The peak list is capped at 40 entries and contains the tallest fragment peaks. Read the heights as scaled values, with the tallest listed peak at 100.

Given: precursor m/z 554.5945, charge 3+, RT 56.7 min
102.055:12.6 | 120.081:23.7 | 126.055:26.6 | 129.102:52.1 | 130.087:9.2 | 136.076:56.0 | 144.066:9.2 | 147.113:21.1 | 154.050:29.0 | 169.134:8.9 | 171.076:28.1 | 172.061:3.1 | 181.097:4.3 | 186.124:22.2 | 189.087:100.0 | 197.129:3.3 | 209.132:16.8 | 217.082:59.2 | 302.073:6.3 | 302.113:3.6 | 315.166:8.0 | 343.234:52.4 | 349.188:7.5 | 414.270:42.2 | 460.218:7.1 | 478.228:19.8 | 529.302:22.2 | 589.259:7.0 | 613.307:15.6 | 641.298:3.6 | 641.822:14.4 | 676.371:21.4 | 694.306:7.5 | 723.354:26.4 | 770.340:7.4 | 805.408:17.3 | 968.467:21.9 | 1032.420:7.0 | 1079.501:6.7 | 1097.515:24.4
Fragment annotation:
mz,ion
102.055,immonium E
120.081,immonium F
129.102,y1-H2O
130.087,y1-NH3
136.076,immonium Y
147.113,y1
169.134,PV-CO internal
186.124,GK internal
189.087,a2
197.129,PV internal
217.082,b2
315.166,GKE internal
343.234,y3
349.188,YGK internal
414.270,y4
478.228,EYGK internal
529.302,y5
613.307,y10^2+
641.822,y11^2+
676.371,y6
694.306,b6
723.354,y12^2+
805.408,y7
968.467,y8
1079.501,y9-H2O
1097.515,y9
Top candidate: SEYGKEYEFDAPVK (prob. 0.99)
PTMs: none
Theoretical neutral mass: 1660.7621 Da
Neutral mass: 1660.762 Da

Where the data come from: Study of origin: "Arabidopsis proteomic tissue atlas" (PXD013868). Source organism: Arabidopsis thaliana. The protease here was trypsin. Fragment spectra were generated by HCD and measured on Q Exactive HF.